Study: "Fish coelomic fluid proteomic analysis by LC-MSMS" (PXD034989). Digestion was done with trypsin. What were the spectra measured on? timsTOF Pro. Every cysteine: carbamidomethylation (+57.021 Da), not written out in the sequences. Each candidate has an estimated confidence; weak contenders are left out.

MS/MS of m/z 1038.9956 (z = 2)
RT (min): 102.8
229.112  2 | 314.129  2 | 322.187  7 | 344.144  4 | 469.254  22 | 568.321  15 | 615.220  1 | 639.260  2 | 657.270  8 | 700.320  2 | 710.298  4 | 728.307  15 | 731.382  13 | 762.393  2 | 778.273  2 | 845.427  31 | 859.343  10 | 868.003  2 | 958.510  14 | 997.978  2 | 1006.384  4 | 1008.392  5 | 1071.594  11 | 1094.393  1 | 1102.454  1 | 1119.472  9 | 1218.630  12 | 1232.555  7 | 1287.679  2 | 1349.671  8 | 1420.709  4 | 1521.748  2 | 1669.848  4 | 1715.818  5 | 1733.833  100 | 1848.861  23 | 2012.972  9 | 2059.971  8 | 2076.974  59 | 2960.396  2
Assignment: DLDPDTAMM[Oxidation]LINYVFFR (confidence 0.99)
Modifications: oxidation on M9
Elemental formula: C94H141N21O28S2
Calculated monoisotopic mass: 2075.9696 Da
Error: +3.4 ppm
Backbone bonds with an ion: 13 of 16
Protein match: Alpha-1-antiproteinase-like protein (antiprot1, A0A8C7PFG9)
Location: 219-235
Stretches of unproven order: D1-L2, P4-D5, F16-R17
Peak labels: 1733.833 y14, 2076.974 precursor, 845.427 y6, 1848.861 y15, 469.254 y3, 568.321 y4, 728.307 b7, 958.510 y7, 731.382 y5, 1218.630 y9, 1071.594 y8, 859.343 b8, 1119.472 b10, 1349.671 y10, 657.270 b6, 1232.555 b11, 322.187 y2, 1715.818 y14-18, 1006.384 b9, 710.298 b7-18, 344.144 b3, 1420.709 y11, 1521.748 y12, 639.260 b6-18